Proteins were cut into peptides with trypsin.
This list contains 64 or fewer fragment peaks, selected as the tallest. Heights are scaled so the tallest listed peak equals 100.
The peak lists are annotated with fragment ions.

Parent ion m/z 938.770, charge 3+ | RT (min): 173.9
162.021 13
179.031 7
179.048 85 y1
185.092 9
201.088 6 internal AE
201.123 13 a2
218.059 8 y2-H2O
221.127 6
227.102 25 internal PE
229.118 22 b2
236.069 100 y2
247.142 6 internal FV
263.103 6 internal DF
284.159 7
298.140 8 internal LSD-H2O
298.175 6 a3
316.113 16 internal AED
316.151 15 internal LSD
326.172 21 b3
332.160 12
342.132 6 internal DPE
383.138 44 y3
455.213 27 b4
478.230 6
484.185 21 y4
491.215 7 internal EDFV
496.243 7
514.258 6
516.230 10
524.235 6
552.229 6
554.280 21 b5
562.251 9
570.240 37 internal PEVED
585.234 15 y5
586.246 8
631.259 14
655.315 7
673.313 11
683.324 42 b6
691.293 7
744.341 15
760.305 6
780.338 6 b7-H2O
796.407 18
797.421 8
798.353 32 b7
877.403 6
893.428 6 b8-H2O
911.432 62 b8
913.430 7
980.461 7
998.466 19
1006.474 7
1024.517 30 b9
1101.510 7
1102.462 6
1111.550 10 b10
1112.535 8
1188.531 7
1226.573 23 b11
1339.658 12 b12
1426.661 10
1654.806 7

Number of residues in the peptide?
It contains 25 residues.

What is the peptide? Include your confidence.
LDPEVEDILSDIAEDFVESITTFGC(cam), probability 99%

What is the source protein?
Transcription initiation factor TFIID subunit 12 (TAF12, Q9SR71), residues 418 to 442; number of other genes with the same peptide: 1.

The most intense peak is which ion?
Identity of m/z 236.069: y2 - the last 2 residues (GC), charge 1+.

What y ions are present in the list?
y1, y2, y3, y4 and y5.